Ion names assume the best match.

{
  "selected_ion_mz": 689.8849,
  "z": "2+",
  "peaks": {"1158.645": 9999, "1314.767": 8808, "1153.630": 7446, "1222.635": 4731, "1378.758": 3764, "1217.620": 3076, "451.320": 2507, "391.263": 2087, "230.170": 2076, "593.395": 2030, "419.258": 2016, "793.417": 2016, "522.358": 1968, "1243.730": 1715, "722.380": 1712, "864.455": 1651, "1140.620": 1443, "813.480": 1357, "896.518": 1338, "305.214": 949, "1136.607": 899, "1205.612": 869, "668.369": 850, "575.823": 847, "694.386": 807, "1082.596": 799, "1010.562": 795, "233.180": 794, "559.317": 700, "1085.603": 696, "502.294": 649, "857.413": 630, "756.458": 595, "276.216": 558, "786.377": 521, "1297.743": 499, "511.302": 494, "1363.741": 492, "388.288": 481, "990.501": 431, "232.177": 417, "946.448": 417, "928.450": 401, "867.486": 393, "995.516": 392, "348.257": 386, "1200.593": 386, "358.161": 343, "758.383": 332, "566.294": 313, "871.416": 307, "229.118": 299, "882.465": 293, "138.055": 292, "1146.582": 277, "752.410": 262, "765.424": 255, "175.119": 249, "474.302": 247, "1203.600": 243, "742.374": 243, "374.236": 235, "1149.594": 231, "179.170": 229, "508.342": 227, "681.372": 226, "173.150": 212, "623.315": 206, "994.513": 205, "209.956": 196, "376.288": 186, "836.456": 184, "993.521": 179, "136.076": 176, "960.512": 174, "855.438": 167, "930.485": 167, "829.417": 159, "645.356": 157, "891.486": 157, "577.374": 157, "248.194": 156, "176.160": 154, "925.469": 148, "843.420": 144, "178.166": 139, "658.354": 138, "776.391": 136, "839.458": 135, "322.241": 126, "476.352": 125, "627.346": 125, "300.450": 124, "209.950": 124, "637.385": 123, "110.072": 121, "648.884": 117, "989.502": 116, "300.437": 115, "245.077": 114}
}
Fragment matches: y1 (451.320); y2 (522.358); y3 (593.395); y4 (756.458); y5 (813.480); y6 (960.512); b1 (419.258); b2 (566.294); b3 (623.315); b4 (786.377); b5 (857.413); b6 (928.450); y6-CH4SO (896.518); b2-CH4SO (502.294); b3-CH4SO (559.317); b4-CH4SO (722.380); b5-CH4SO (793.417); b6-CH4SO (864.455); a1 (391.263); a4 (758.383); a5 (829.417); parent-NH3²⁺ (681.372); parent (1378.758); imm. Y (136.076); intact tag (305.214)
Sequence: (tmtpro)-NM(ox)GYAAK(tmtpro) (confident, 99%)
Modified residues: a TMTpro tag on the N-terminus, oxidation on M2 and a TMTpro tag on K7
Monoisotopic mass: 1377.7572 Da
Precursor mass error: -1.4 ppm
Matched intensity: 32%
Bond coverage: 6 of 6
Source protein: Charged multivesicular body protein 4b (CHMP4B, Q9H444)
Observed mass: 1377.755 Da
Order taken from the database: none

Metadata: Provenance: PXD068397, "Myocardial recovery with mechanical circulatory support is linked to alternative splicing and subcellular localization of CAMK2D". Sample source (organism): Homo sapiens. The peptides result from digestion with trypsin. The mass spectrometer was Q Exactive HF-X. Note that fragments of known charge are reported as if singly charged.